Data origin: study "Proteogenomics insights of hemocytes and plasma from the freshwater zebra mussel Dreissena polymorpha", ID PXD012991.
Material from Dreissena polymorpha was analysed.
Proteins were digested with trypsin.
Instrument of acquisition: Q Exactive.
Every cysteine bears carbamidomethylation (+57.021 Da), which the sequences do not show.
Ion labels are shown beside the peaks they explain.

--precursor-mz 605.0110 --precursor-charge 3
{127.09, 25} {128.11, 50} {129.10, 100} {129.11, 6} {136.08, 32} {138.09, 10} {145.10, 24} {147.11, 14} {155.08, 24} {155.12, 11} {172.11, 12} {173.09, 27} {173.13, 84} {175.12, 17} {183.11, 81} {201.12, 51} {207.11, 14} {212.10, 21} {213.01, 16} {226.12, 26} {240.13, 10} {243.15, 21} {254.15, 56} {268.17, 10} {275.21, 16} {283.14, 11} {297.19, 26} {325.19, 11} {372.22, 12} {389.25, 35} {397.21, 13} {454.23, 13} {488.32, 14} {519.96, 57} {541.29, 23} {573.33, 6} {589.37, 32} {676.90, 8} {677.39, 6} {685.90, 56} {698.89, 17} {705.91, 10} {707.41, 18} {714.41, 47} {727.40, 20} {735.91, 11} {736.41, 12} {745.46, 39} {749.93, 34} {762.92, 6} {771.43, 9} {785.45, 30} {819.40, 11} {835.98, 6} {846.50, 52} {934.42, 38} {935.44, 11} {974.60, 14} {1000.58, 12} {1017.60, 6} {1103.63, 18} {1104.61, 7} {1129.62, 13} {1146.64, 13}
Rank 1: no reliable match